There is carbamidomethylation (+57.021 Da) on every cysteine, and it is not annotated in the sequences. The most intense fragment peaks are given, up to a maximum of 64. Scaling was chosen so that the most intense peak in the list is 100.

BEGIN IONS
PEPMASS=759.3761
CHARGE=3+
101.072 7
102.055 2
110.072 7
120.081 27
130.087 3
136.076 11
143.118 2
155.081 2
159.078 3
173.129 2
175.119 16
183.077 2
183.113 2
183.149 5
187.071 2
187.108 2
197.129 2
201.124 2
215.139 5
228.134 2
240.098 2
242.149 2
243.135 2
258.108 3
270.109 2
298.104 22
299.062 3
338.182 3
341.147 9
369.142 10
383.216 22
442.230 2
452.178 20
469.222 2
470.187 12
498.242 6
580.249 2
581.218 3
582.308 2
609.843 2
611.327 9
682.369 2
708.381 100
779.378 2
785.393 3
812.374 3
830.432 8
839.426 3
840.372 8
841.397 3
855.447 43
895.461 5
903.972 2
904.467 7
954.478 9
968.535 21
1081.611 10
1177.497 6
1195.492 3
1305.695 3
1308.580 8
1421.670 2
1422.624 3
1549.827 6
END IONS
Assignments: 175.119 (y1), 383.216 (y3), 498.242 (y4), 611.327 (y5), 708.381 (y6), 855.447 (y7), 968.535 (y8), 1081.611 (y9), 609.843 (y10^2), 1305.695 (y11), 1549.827 (y13), 903.972 (y15^2), 954.478 (y16^2), 183.077 (b2), 298.104 (b3), 369.142 (b4), 470.187 (b5), 840.372 (b8), 1195.492 (b11), 1308.580 (b12), 1421.670 (b13), 830.432 (y14-H2O^2), 895.461 (y15-NH3^2), 452.178 (b5-H2O), 581.218 (b6-H2O), 1177.497 (b11-H2O), 155.081 (a2), 270.109 (a3), 341.147 (a4), 812.374 (a8), 187.071 (internal-AD), 240.098 (internal-EQ-H2O), 242.149 (internal-QL), 258.108 (internal-EQ), 338.182 (internal-SHL), 469.222 (internal-LMSH), 101.072 (Q immonium), 102.055 (E immonium), 110.072 (H immonium), 120.081 (F immonium)
Best candidate: (pyro)-QADATEQLMSHLLFPLDAHR 0.99
Modifications: cyclisation to pyroglutamate on the N-terminus; Mass error: +0.4 ppm; Bond coverage: 16 of 19; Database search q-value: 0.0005; Measured neutral mass: 2275.106 Da

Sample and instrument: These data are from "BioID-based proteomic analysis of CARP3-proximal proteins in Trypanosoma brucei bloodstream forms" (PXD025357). Organism(s): Trypanosoma brucei. Sample conditions: material: cells; time: bloodstream form. The proteins had been digested by trypsin. Which instrument? Q Exactive. Charge deconvolution was applied to those fragments whose charge was readable.